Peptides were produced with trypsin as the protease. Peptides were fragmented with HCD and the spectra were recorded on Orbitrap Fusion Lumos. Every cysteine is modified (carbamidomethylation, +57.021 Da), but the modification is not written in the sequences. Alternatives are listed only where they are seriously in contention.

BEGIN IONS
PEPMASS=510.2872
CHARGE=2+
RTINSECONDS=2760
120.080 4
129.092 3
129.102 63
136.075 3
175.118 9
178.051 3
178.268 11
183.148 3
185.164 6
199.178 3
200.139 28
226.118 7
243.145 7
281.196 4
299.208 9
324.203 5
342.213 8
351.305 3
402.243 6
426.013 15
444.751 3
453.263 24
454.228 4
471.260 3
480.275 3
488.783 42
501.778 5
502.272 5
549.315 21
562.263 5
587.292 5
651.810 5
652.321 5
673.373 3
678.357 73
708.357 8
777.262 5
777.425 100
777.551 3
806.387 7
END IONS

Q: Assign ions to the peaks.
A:
y6 777.425
y5 678.357
y7++ 453.263
y4 549.315
y1 175.118
b3 342.213
b2-NH3 226.118
b2 243.145
y3 402.243
b3-H2O 324.203
imm(F) 120.080
b4-NH3 454.228
y7-NH3++ 444.751
b4 471.260

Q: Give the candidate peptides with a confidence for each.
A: (+43.01)-AKVEFNIR (prob. 85%)

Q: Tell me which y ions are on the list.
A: y1, y3, y4, y5, y6 and y7.

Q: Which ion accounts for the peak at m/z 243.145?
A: That's b2 at m/z 243.145, in other words the first 2 residues (AK), charge 1+.

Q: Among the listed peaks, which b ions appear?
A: b2, b3 and b4.